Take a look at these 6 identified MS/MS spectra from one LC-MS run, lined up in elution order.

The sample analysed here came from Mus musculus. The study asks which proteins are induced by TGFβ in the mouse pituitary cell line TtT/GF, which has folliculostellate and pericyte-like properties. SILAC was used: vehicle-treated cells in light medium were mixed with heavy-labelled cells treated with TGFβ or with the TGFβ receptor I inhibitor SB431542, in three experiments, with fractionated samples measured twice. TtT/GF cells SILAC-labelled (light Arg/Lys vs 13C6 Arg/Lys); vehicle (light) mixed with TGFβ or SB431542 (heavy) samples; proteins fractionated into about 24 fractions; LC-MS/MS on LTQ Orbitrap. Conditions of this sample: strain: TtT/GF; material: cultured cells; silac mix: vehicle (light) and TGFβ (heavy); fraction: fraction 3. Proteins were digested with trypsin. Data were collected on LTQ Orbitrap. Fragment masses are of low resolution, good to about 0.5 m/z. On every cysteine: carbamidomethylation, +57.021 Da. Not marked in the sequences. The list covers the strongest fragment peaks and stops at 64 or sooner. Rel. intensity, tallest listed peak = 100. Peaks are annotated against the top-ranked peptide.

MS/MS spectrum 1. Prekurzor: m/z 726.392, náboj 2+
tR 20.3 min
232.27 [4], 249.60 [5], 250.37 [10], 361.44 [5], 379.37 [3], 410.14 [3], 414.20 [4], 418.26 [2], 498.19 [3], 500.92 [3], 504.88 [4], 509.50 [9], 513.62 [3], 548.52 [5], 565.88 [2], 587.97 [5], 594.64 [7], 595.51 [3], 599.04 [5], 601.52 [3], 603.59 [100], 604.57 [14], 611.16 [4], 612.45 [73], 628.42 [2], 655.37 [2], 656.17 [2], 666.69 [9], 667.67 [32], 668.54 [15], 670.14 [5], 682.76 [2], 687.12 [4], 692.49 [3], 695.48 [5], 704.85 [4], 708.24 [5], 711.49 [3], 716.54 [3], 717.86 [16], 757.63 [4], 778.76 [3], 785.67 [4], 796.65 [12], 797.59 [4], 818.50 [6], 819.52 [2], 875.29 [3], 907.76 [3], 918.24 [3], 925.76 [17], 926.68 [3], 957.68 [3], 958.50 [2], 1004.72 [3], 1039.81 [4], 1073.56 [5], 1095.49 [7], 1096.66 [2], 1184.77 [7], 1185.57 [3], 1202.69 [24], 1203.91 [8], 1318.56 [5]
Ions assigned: 250.37 [y(2) +PK[+6.0201]], 379.37 [y(3) +E], 513.62 [y(4) +K[+6.0201]], 667.67 [y(6) +PG], 796.65 [y(7) +E], 925.76 [y(8) +E], 548.52 [y(10)^2 +GL], 612.45 [y(11)^2 +Q], 670.14 [y(12)^2 +D], 785.67 [b(7)], 1202.69 [b(11)], 232.27 [y(2)-H2O], 361.44 [y(3)-H2O], 907.76 [y(8)-H2O], 603.59 [y(11)-H2O^2], 509.50 [b(5)-H2O], 1184.77 [b(11)-H2O], 717.86 [parent-H2O^2], 668.54 [y(6) M+1], 797.59 [y(7) M+1], 926.68 [y(8) M+1], 1185.57 [b(11)-H2O M+1]
Top candidate: IDQGLEEPGK[+6.0201]EPK[+6.0201] (near certain, 99%)
Theoretical neutral mass: 1450.7706 Da | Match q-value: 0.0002

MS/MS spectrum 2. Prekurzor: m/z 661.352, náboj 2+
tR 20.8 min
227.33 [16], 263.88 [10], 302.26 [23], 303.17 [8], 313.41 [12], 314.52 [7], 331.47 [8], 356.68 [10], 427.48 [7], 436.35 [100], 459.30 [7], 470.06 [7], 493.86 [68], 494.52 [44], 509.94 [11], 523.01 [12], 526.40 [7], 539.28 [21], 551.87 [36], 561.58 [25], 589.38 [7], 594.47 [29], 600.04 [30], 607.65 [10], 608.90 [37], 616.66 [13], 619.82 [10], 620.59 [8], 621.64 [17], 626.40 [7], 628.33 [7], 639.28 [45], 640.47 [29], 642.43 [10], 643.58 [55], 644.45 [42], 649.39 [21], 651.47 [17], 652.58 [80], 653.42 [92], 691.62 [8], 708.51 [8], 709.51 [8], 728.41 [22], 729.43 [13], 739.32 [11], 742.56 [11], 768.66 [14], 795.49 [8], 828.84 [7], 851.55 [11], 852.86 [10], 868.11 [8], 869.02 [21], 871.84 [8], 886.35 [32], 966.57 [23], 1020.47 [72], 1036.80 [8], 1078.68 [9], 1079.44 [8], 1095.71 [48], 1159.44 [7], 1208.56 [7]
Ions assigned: 302.26 [y(3) +PVS], 436.35 [y(4) +K[+6.0201]], 795.49 [y(7) +ETE], 966.57 [y(9) +NG], 1095.71 [y(10) +E], 1208.56 [y(11) +I], 227.33 [b(2) +II], 886.35 [b(8)], 1020.47 [b(9) +K[+6.0201]], 608.90 [b(11)^2 +PV], 649.39 [y(6)-NH3], 739.32 [b(7)-H2O], 628.33 [a(6)], 652.58 [parent-H2O^2]
Top candidate: IIENGETEK[+6.0201]PVS (near certain, 99%)
Theoretical neutral mass: 1320.6868 Da | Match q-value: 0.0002

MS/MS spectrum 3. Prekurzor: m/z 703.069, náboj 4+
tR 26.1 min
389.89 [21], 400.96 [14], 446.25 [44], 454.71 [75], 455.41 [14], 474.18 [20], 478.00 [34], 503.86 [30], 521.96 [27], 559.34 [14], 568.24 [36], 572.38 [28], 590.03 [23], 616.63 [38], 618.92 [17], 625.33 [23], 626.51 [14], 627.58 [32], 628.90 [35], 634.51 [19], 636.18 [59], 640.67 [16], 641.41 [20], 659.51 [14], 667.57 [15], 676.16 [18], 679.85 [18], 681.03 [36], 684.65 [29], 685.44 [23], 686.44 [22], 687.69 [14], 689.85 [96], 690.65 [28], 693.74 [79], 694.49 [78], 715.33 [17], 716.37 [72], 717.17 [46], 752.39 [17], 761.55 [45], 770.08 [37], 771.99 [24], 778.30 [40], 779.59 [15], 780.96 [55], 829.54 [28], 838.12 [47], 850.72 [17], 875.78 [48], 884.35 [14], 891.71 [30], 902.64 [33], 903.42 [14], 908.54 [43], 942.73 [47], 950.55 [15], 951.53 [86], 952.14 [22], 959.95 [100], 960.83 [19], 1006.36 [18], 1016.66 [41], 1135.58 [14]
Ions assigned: 641.41 [y(5)], 908.54 [y(8) +PGI], 521.96 [y(9)^2 +K[+6.0201]], 572.38 [y(10)^2 +T], 716.37 [y(12)^2 +CQ], 478.00 [y(12)^3], 780.96 [y(13)^2 +E], 838.12 [y(14)^2 +N], 902.64 [y(15)^2 +E], 959.95 [y(16)^2 +D], 1016.66 [y(17)^2 +I], 778.30 [b(7)], 389.89 [b(7)^2], 446.25 [b(8)^2 +I], 1006.36 [b(9) +D], 503.86 [b(9)^2], 1135.58 [b(10) +E], 568.24 [b(10)^2], 625.33 [b(11)^2 +N], 689.85 [b(12)^2 +E], 770.08 [b(13)^2 +C], 884.35 [b(15)^2 +QT], 951.53 [b(16)^2 +K[+6.0201]]
Top candidate: R[+6.0201]PDGEGCIDENECQTK[+6.0201]PGICENGR[+6.0201] (near certain, 99%)
Theoretical neutral mass: 2808.2360 Da | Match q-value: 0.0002

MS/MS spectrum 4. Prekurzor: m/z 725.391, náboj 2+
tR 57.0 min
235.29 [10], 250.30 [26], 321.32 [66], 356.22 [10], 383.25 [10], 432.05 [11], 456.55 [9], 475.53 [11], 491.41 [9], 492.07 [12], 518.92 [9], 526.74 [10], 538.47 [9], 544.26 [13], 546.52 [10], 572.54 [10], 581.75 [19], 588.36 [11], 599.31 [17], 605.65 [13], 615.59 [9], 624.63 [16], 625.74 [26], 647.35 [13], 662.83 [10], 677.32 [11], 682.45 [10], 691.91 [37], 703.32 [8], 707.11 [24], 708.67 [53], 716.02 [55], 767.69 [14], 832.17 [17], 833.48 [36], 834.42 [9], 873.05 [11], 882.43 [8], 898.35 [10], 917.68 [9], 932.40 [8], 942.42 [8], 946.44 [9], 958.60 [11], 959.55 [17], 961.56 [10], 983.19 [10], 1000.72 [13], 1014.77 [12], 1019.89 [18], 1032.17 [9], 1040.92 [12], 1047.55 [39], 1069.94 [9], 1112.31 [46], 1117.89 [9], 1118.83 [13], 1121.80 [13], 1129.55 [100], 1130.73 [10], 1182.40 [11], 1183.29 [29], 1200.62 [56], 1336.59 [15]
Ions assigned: 250.30 [y(2) +PK[+6.0201]], 321.32 [y(3) +A], 491.41 [y(5) +VA], 605.65 [y(6) +N], 833.48 [y(8) +DL], 932.40 [y(9) +V], 1047.55 [y(10) +D], 1118.83 [y(11) +A], 1336.59 [y(13) +SM], 959.55 [b(9)], 1129.55 [b(11) +VA], 1200.62 [b(12) +A], 588.36 [y(6)-NH3], 599.31 [b(6)-H2O], 942.42 [b(9)-NH3], 716.02 [parent-H2O^2], 834.42 [y(8) M+1], 1130.73 [b(11) M+1]
Top candidate: ISMADVDLNVAAPK[+6.0201] (near certain, 99%)
Theoretical neutral mass: 1448.7640 Da | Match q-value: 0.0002

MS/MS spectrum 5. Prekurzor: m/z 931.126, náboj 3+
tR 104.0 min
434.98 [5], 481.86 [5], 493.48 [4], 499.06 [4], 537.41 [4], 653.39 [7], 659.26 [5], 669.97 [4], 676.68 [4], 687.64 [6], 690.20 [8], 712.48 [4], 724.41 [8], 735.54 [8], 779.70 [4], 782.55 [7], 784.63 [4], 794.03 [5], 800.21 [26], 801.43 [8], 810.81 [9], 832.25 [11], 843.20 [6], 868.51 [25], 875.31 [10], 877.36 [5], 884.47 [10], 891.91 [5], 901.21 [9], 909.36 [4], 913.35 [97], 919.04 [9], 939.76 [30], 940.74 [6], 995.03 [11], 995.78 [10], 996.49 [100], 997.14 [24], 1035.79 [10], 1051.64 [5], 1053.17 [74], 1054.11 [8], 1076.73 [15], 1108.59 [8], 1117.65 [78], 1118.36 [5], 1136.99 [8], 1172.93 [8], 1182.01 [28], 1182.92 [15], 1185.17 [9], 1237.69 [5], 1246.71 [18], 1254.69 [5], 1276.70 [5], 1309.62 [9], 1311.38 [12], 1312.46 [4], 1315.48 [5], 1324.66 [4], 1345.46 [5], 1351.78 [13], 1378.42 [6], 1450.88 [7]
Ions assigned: 735.54 [y(6)], 1351.78 [y(11)], 939.76 [y(16)^2], 996.49 [y(17)^2 +L], 1053.17 [y(18)^2 +I], 1117.65 [y(19)^2 +E], 1182.01 [y(20)^2 +E], 1246.71 [y(21)^2 +E], 1311.38 [y(22)^2 +E], 800.21 [b(7)], 913.35 [b(8) +L], 1309.62 [b(12)-H2O], 1076.73 [y(9) or b(19)-H2O^2]
Top candidate: GIEEEEILPGFILCDLNNLCHSGR[+6.0201] (near certain, 99%)
Theoretical neutral mass: 2790.3412 Da | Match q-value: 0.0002

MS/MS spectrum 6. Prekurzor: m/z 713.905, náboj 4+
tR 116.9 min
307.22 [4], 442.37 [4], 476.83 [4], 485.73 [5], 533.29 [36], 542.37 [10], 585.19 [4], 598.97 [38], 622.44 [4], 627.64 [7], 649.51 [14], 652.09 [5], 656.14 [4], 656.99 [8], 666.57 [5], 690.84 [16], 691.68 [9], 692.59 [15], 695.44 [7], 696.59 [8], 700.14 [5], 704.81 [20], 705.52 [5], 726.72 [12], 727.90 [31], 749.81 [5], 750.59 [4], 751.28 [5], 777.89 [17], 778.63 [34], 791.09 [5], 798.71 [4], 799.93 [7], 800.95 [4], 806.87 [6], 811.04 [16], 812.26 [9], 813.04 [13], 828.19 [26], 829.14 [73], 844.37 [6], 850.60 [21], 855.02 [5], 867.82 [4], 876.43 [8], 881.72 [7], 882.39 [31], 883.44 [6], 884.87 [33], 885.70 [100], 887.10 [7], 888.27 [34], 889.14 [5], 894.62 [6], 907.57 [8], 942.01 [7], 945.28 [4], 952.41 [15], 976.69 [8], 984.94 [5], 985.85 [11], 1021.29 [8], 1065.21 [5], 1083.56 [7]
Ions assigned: 884.87 [y(7)], 692.59 [y(12)^2], 778.63 [y(14)^2 +TA], 829.14 [y(15)^2 +T], 1021.29 [y(19)^2], 649.51 [b(14)^2], 700.14 [b(15)^2 +T], 726.72 [b(16)-H2O^2], 876.43 [b(19)-H2O^2], 985.85 [y(8) or y(18)^2]
Top candidate: TALLDAAGVASLLTTAEAVVTEIPK[+6.0201]EEK[+6.0201] (near certain, 99%)
Theoretical neutral mass: 2851.5833 Da | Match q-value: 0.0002